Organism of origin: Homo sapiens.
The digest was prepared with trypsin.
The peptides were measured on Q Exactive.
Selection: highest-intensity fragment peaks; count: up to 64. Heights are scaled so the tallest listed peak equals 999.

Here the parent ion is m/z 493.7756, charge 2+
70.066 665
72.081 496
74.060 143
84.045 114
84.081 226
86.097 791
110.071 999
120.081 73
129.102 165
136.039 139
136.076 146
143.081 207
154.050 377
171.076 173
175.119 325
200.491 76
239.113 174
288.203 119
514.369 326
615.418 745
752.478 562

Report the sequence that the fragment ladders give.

Taking the precursor at m/z 493.7756 with its charge of 2+, we get a neutral mass of 985.537 Da.

y series, C-terminal residue first, counted from water plus a proton (19.018):
y1 175.119: +156.101 = R
y2 288.203: +113.084 = L/I
y4 514.369: +226.166 = tentatively L/I + L/I
y5 615.418: +101.049 = T
y6 752.478: +137.060 = H
The last y ion falls 234.07 short of MH+, which corresponds to perhaps M(+15.99) + S (order unknown)

Partial sequence: <gap 234.07>HT<gap 226.166>LR. Read L as L or I.

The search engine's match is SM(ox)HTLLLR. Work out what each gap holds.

SM(ox) accounts for the 234.07 gap (calc. 234.067).
LL accounts for the 226.166 gap (calc. 226.168).
Calculated mass 985.538 Da; observed 985.537 Da.

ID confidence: 99%
Peak assignments: y1 at 175.119; y2 at 288.203; y4 at 514.369; y5 at 615.418; y6 at 752.478; b2-CH4SO at 171.076; internal-HT at 239.113; immonium T at 74.060; immonium L/I at 86.097; immonium H at 110.071